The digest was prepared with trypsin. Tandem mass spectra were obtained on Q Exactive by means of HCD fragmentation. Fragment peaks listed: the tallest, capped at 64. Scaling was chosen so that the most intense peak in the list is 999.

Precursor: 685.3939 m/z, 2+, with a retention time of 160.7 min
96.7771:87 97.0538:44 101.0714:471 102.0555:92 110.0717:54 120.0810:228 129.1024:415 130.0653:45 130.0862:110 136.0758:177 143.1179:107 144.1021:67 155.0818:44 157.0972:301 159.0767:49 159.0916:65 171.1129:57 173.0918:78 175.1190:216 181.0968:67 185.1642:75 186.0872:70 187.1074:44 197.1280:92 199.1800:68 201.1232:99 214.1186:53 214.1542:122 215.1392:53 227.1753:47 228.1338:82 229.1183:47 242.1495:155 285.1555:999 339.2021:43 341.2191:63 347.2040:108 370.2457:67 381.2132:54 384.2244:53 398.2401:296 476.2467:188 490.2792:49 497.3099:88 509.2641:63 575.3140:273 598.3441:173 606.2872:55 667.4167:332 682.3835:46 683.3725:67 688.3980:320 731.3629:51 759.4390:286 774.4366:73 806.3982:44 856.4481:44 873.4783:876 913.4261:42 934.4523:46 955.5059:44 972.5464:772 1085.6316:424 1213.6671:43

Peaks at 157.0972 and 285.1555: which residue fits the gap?
The residue mass of glutamine (Q) is 128.0586, which matches the gap of 128.0583.

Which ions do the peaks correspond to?
175.1190 -> y1, 347.2040 -> y3, 476.2467 -> y4, 575.3140 -> y5, 688.3980 -> y6, 759.4390 -> y7, 873.4783 -> y8, 972.5464 -> y9, 1085.6316 -> y10, 157.0972 -> b2, 285.1555 -> b3, 398.2401 -> b4, 497.3099 -> b5, 682.3835 -> b7, 856.4481 -> y8-NH3, 598.3441 -> y11-H2O++, 381.2132 -> b4-NH3, 129.1024 -> a2, 370.2457 -> a4, 155.0818 -> internal TA-H2O, 173.0918 -> internal TA, 186.0872 -> internal NA, 201.1232 -> internal VE-CO, 214.1186 -> internal VN, 214.1542 -> internal QI-CO, 228.1338 -> internal VQ, 229.1183 -> internal VE, 242.1495 -> internal QI, 341.2191 -> internal VQI, 101.0714 -> imm Q, 102.0555 -> imm E

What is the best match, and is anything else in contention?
{"GVQIVNAIVETAR": "99%"}

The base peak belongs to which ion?
The identity of the m/z 285.1555 peak is b3: the first 3 residues (GVQ), charge 1+.

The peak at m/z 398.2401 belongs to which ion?
m/z 398.2401 corresponds to b4, i.e. the first 4 residues (GVQI), charge 1+.

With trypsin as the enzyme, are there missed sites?
Zero.